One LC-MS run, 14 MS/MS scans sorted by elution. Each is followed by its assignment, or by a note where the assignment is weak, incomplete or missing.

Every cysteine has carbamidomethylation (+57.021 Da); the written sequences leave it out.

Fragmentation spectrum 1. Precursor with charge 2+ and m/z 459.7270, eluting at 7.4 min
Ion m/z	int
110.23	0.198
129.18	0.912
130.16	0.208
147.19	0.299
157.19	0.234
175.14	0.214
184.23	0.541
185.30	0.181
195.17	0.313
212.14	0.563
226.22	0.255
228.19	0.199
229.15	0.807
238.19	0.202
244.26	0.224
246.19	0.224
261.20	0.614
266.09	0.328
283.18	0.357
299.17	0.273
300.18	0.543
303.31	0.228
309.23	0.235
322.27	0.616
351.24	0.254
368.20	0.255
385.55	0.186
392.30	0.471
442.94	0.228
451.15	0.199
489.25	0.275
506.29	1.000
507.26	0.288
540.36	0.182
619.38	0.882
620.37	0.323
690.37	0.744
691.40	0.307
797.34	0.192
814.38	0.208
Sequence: NNALNMNK (confidence 99%)
Modifications: none | Elemental formula: C36H63N13O13S | Precursor mass error: +0.6 ppm | Bonds covered: 6 of 7 | Protein's organism: Homo sapiens
Assigned peaks:
- 129.18: y1-H2O
- 147.19: y1
- 212.14: b2-NH3
- 229.15: b2
- 244.26: y2-NH3
- 261.20: y2
- 283.18: b3-NH3
- 300.18: b3
- 392.30: y3
- 489.25: y4-NH3
- 506.29: y4
- 507.26: y4 13C
- 619.38: y5
- 620.37: y5 13C
- 690.37: y6
- 691.40: y6 13C

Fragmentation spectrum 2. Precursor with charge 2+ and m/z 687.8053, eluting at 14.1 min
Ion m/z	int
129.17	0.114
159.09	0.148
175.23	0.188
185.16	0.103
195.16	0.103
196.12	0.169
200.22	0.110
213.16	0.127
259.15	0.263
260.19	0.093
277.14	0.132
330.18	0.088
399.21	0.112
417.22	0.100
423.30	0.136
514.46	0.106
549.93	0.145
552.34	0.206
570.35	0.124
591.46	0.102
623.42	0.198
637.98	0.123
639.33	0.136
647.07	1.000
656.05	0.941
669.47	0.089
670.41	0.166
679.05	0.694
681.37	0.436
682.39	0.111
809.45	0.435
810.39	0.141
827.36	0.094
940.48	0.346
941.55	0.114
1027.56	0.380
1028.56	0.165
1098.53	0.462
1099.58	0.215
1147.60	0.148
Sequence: EM[+15.9949]ASMKEEFTR (confidence 99%)
Modifications: oxidation on M2 | Elemental formula: C56H91N15O21S2 | Precursor mass error: +0.4 ppm | Bonds covered: 9 of 10 | Protein's organism: Homo sapiens
Assigned peaks:
- 175.23: y1
- 259.15: b2-H2O or y2-NH3
- 277.14: b2
- 330.18: b3-H2O
- 417.22: b4-H2O
- 423.30: y3
- 514.46: y8^2
- 549.93: y9^2
- 552.34: y4
- 623.42: y10^2
- 679.05: precursor-H2O^2
- 681.37: y5
- 682.39: y5 13C
- 809.45: y6
- 810.39: y6 13C
- 940.48: y7
- 941.55: y7 13C
- 1027.56: y8
- 1028.56: y8 13C
- 1098.53: y9

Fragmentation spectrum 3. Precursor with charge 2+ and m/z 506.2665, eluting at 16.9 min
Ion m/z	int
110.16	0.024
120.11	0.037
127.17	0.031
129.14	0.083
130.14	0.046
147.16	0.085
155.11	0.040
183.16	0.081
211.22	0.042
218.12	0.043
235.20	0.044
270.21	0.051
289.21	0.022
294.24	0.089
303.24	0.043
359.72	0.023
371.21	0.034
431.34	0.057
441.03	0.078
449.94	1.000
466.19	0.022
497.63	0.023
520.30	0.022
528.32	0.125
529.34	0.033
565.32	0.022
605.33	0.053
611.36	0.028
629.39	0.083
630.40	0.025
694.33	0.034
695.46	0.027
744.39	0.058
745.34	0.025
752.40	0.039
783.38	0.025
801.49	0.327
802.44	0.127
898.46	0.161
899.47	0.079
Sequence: LPGDTPHFK (confidence 99%)
Modifications: none | Elemental formula: C47H70N12O13 | Precursor mass error: -0.1 ppm | Bonds covered: 8 of 8 | Protein's organism: Homo sapiens
Assigned peaks:
- 110.16: immonium H
- 120.11: immonium F
- 129.14: y1-H2O
- 147.16: y1
- 183.16: a2
- 211.22: b2
- 294.24: y2
- 431.34: y3
- 449.94: y8^2
- 466.19: b5-H2O
- 528.32: y4
- 529.34: y4 13C
- 611.36: y5-H2O
- 629.39: y5
- 630.40: y5 13C
- 744.39: y6
- 745.34: y6 13C
- 783.38: y7-H2O
- 801.49: y7
- 802.44: y7 13C
- 898.46: y8
- 899.47: y8 13C

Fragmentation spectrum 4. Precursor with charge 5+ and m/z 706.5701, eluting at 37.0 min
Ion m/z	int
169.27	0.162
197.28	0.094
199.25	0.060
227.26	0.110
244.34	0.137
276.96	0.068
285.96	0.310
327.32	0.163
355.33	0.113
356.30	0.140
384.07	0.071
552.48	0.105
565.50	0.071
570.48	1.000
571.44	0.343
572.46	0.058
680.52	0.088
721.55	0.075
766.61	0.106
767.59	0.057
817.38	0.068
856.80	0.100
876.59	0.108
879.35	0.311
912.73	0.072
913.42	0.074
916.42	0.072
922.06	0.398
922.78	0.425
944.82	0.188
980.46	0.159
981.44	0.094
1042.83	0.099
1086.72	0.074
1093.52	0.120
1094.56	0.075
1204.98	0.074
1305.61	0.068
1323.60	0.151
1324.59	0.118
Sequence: YEEHEEYITEPEKPIPVKPVPEEPVPTKPK (confidence 90%)
Modifications: none | Elemental formula: C163H250N36O51 | Precursor mass error: +1.9 ppm | Bonds covered: 10 of 29 | Protein's organism: Homo sapiens
Assigned peaks:
- 227.26: y2-NH3
- 244.34: y2
- 285.96: y5^2
- 355.33: y3-NH3
- 384.07: y7^2
- 552.48: y5-H2O
- 570.48: y5
- 571.44: y5 13C
- 766.61: y7
- 767.59: y7 13C
- 817.38: b6
- 922.06: b23^3
- 944.82: b15^2
- 980.46: b7
- 981.44: b7 13C
- 1042.83: b17^2
- 1093.52: b8
- 1094.56: b8 13C
- 1204.98: b20^2
- 1305.61: b10-H2O
- 1323.60: b10
- 1324.59: b10 13C

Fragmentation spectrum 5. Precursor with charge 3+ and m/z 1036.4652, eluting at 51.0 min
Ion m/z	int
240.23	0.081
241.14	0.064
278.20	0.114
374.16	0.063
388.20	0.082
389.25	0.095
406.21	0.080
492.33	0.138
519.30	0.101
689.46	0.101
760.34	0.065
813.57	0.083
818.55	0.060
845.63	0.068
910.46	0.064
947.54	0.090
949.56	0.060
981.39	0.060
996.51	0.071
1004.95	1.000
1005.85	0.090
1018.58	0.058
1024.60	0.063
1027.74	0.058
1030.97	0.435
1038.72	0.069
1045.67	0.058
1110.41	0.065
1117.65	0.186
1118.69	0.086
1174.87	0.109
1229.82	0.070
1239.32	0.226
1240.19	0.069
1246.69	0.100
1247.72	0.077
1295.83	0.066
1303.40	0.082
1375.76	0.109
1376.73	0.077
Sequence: EDEEKEEEEAAEGEKEEGLEEGLLQMK (confidence 99%)
Modifications: none | Elemental formula: C127H203N31O57S | Precursor mass error: +2.5 ppm | Bonds covered: 17 of 26 | Protein's organism: Homo sapiens
Assigned peaks:
- 278.20: y2
- 374.16: b3
- 388.20: y3-H2O
- 389.25: y3-NH3
- 406.21: y3
- 519.30: y4
- 689.46: y6
- 760.34: b6
- 818.55: y7
- 845.63: y15^2
- 947.54: y8
- 1018.58: b8
- 1024.60: b18^2
- 1045.67: y19^2
- 1110.41: y20^2
- 1117.65: y10
- 1118.69: y10 13C
- 1174.87: y21^2
- 1239.32: y22^2
- 1246.69: y11
- 1247.72: y11 13C
- 1303.40: y23^2
- 1375.76: y12
- 1376.73: y12 13C

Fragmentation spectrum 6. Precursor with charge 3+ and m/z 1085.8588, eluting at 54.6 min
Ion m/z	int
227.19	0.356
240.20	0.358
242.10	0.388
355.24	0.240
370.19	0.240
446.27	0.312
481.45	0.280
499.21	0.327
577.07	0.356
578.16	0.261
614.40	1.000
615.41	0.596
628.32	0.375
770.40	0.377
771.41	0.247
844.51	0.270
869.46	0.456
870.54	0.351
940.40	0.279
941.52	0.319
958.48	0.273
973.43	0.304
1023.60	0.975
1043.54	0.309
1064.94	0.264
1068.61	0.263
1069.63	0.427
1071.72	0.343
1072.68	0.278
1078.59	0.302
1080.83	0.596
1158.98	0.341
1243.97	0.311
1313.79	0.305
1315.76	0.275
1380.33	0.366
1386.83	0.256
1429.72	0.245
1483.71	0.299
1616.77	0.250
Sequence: [+42.0106]-AQKEEAAVATEAASQNGEDLENLDDPEKLK (confidence 90%)
Modifications: acetylation on the N-terminus | Elemental formula: C135H219N37O56 | Precursor mass error: +3.7 ppm | Bonds covered: 13 of 29 | Protein's organism: Homo sapiens
Assigned peaks:
- 242.10: b2
- 370.19: b3
- 499.21: b4
- 577.07: y15^3
- 614.40: y5
- 628.32: b5
- 770.40: b7
- 844.51: y7
- 869.46: b8
- 940.40: b9
- 1043.54: y19^2
- 1071.72: y9
- 1072.68: y9 13C
- 1158.98: y21^2
- 1243.97: y23^2
- 1313.79: y11

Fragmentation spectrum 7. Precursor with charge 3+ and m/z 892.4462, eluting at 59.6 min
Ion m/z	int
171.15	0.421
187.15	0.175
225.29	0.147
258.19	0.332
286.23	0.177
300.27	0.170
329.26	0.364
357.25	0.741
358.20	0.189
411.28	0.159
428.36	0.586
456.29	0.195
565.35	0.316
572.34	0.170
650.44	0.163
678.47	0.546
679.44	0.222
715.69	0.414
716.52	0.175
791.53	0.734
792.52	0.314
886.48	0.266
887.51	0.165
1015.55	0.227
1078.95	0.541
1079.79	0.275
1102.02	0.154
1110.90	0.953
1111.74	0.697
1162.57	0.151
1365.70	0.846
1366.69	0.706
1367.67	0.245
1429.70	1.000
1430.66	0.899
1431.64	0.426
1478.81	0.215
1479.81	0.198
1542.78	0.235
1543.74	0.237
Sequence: VAEGVPTTQHLLPGLM[+15.9949]EGQEYSFR (confidence 90%)
Modifications: oxidation on M16 | Elemental formula: C118H183N31O38S | Precursor mass error: +4.0 ppm | Bonds covered: 10 of 23 | Protein's organism: Homo sapiens
Assigned peaks:
- 171.15: b2
- 300.27: b3
- 329.26: a4
- 357.25: b4
- 358.20: b4 13C
- 456.29: b5
- 572.34: y4
- 715.69: y12^2
- 886.48: y7
- 887.51: y7 13C
- 1015.55: y8
- 1102.02: y19-NH3^2 or y19-H2O^2
- 1110.90: y19^2
- 1162.57: y9
- 1429.70: y12
- 1430.66: y12 13C
- 1542.78: y13
- 1543.74: y13 13C

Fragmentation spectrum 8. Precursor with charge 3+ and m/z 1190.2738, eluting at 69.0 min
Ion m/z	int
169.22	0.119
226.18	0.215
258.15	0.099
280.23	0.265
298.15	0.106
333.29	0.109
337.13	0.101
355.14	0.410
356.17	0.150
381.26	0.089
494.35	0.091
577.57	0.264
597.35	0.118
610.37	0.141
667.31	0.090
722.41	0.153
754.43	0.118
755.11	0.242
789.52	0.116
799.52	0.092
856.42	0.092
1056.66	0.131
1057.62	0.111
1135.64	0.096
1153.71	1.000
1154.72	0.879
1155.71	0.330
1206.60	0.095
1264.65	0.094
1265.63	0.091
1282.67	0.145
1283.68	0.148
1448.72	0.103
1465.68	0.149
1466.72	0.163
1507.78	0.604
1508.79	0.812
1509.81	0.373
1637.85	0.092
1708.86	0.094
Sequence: VSAVNAAGEGPPGETQPVTVAEPQEPPAVELDVSVK (confidence 90%)
Modifications: none | Elemental formula: C155H250N40O56 | Precursor mass error: +1.4 ppm | Bonds covered: 10 of 35 | Protein's organism: Homo sapiens
Assigned peaks:
- 169.22: b2-H2O
- 258.15: b3
- 333.29: y3
- 577.57: y11^2
- 754.43: y14^2
- 789.52: y7
- 799.52: b9
- 856.42: b10
- 1056.66: y10
- 1057.62: y10 13C
- 1153.71: y11
- 1154.72: y11 13C
- 1264.65: y12-H2O
- 1265.63: y12-H2O 13C
- 1282.67: y12
- 1283.68: y12 13C
- 1448.72: b16-NH3
- 1465.68: b16
- 1466.72: b16 13C
- 1507.78: y14

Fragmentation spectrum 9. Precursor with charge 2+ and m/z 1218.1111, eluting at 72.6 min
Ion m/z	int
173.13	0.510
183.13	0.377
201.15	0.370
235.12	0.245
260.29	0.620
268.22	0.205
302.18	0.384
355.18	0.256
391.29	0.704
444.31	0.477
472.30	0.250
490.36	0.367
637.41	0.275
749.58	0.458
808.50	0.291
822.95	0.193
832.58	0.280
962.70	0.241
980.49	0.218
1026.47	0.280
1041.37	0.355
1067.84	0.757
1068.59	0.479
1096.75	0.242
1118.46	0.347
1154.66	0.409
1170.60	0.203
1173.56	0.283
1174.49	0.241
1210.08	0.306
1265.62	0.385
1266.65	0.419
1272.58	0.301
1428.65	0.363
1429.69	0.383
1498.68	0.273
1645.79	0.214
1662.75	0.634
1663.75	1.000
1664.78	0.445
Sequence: SITPLGGFPHYGEVNNDFVMLK (confidence 99%)
Modifications: none | Elemental formula: C112H167N27O32S | Precursor mass error: +3.5 ppm | Bonds covered: 11 of 21 | Protein's organism: Homo sapiens
Assigned peaks:
- 173.13: a2
- 183.13: b2-H2O
- 201.15: b2
- 260.29: y2
- 302.18: b3
- 391.29: y3
- 472.30: y4-H2O
- 490.36: y4
- 637.41: y5
- 822.95: y14-H2O^2
- 962.70: y17^2
- 980.49: y8
- 1067.84: y19^2
- 1118.46: y20^2
- 1170.60: b11
- 1210.08: precursor-NH3^2
- 1265.62: y11
- 1428.65: y12
- 1429.69: y12 13C
- 1645.79: y14-NH3
- 1662.75: y14

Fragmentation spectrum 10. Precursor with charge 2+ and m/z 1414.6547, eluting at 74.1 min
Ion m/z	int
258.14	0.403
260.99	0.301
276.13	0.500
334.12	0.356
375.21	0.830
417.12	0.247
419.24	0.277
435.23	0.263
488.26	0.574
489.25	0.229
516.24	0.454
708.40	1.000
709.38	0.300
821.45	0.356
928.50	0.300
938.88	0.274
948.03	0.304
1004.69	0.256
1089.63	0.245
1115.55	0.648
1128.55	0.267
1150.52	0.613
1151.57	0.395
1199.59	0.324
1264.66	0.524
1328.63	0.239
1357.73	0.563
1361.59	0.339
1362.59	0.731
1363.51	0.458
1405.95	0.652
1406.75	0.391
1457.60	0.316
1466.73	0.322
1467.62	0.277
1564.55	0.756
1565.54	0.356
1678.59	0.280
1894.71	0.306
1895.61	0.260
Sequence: DSMTVCWNRPDSDGGSEIIGYIVEK (confidence 99%)
Modifications: only the fixed ones | Elemental formula: C120H186N32O43S2 | Precursor mass error: +5.5 ppm | Bonds covered: 12 of 24 | Protein's organism: Homo sapiens
Assigned peaks:
- 258.14: y2-H2O
- 276.13: y2
- 334.12: b3
- 375.21: y3
- 417.12: b4-H2O
- 435.23: b4
- 488.26: y4
- 489.25: y4 13C
- 516.24: b5-H2O
- 708.40: y6
- 709.38: y6 13C
- 821.45: y7
- 938.88: b17-H2O^2
- 948.03: b17^2
- 1004.69: b18^2
- 1089.63: b20^2
- 1150.52: b9 or y10
- 1264.66: y12
- 1362.59: b11
- 1363.51: b11 13C
- 1405.95: precursor-H2O^2
- 1466.73: y14
- 1467.62: y14 13C
- 1564.55: b13
- 1565.54: b13 13C
- 1678.59: b15
- 1894.71: b17
- 1895.61: b17 13C

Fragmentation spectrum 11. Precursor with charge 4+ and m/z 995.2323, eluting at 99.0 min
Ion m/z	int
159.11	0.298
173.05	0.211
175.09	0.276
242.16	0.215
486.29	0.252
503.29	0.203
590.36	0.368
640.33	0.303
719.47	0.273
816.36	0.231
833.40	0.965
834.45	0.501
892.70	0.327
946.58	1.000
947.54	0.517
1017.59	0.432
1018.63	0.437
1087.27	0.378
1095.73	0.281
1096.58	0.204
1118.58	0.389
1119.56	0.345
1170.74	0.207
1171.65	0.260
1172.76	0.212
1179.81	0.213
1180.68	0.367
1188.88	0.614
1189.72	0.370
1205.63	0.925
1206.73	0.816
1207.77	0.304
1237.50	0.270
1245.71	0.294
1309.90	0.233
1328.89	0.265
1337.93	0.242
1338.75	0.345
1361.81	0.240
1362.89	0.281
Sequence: LSNGSEWLFHGKDEEEMLSWLQGVSTAINESQSIR (confidence 90%)
Modifications: none | Elemental formula: C173H265N47O59S | Precursor mass error: +2.5 ppm | Bonds covered: 14 of 34 | Protein's organism: Homo sapiens
Assigned peaks:
- 159.11: immonium W
- 175.09: y1
- 486.29: y4-NH3
- 503.29: y4
- 590.36: y5
- 719.47: y6
- 816.36: y7-NH3
- 833.40: y7
- 834.45: y7 13C
- 946.58: y8
- 947.54: y8 13C
- 1017.59: y9
- 1095.73: b19^2
- 1118.58: y10
- 1119.56: y10 13C
- 1171.65: b10
- 1172.76: b10 13C
- 1179.81: b20-H2O^2
- 1188.88: b20^2
- 1205.63: y11
- 1206.73: y11 13C
- 1337.93: b23^2
- 1338.75: b12-H2O
- 1361.81: y13

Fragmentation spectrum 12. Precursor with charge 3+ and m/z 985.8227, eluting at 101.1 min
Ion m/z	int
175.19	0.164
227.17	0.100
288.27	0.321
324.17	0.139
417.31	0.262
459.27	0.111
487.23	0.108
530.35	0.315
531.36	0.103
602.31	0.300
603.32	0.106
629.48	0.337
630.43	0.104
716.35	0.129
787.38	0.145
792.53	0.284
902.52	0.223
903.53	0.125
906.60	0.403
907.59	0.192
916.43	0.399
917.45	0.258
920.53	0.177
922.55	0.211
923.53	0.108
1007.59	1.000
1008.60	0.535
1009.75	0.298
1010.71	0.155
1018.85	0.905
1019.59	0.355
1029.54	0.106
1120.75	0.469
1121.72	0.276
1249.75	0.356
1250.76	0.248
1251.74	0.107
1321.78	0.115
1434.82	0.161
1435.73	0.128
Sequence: FGVSLTWEPPEYDGGAEITNYVIELR (confidence 90%)
Modifications: none | Elemental formula: C136H199N31O43 | Precursor mass error: +4.2 ppm | Bonds covered: 12 of 25 | Protein's organism: Homo sapiens
Assigned peaks:
- 175.19: y1
- 288.27: y2
- 417.31: y3
- 530.35: y4
- 531.36: y4 13C
- 629.48: y5
- 630.43: y5 13C
- 792.53: y6
- 902.52: b8-H2O
- 903.53: b8-H2O 13C
- 906.60: y7
- 907.59: y7 13C
- 920.53: b8
- 1007.59: y8
- 1008.60: y8 13C
- 1018.85: y18^2
- 1120.75: y9
- 1121.72: y9 13C
- 1249.75: y10
- 1250.76: y10 13C
- 1434.82: y13
- 1435.73: y13 13C

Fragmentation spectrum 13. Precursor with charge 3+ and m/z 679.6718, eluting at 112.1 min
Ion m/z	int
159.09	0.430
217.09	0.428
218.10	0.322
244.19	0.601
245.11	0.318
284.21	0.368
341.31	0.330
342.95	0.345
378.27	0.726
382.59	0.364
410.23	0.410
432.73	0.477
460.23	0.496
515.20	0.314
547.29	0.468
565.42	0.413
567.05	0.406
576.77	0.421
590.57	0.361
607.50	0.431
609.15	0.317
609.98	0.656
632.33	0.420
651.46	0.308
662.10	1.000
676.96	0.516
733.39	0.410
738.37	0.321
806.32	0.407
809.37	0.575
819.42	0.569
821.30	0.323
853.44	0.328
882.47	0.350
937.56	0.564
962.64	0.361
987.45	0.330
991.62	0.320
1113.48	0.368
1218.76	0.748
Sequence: DDFVQDVPALQAMFELAK (confidence 99%)
Modifications: none | Elemental formula: C92H141N21O29S | Precursor mass error: +0.5 ppm | Bonds covered: 8 of 17 | Protein's organism: Homo sapiens
Assigned peaks:
- 378.27: b3
- 460.23: y4
- 607.50: y5
- 609.98: y11^2
- 738.37: y6
- 809.37: y7
- 819.42: b7
- 937.56: y8
- 987.45: b9
- 1218.76: y11

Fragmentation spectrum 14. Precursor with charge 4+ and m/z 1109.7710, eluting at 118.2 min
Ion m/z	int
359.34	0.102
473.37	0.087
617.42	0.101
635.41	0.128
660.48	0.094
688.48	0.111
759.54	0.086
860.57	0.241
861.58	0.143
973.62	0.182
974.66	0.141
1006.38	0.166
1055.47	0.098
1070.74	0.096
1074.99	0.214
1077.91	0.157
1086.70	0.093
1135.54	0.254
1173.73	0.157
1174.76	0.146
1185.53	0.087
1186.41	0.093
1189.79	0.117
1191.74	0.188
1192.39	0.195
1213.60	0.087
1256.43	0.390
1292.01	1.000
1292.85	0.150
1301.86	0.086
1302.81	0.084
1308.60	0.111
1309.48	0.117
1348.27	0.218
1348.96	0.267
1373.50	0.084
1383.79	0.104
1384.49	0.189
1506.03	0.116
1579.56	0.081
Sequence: AAPFNNWM[+15.9949]EGAMEDLQDMFIVHSIEEIQSLITAHEQFK (confidence 30%) or AAPFNNWMEGAMEDLQDM[+15.9949]FIVHSIEEIQSLITAHEQFK (confidence 30%) or AAPFNNWMEGAM[+15.9949]EDLQDMFIVHSIEEIQSLITAHEQFK (confidence 25%)
The site of the modification is ambiguous.
Protein's organism: Homo sapiens
Assigned peaks for the leading candidate:
- 359.34: a4
- 473.37: a5
- 688.48: y5
- 759.54: y6
- 860.57: y7
- 861.58: y7 13C
- 973.62: y8
- 974.66: y8 13C
- 1086.70: y9
- 1173.73: y10
- 1174.76: y10 13C
- 1185.53: y20^2
- 1301.86: y11
- 1302.81: y11 13C
- 1308.60: y22^2 or a12

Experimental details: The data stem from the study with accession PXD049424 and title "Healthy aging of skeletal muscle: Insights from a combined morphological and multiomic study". Sample from Homo sapiens. The protease used was trypsin. The instrument in this experiment was Orbitrap Fusion Lumos; ions were fragmented by HCD. Fragment masses are of low resolution, good to about 0.5 m/z.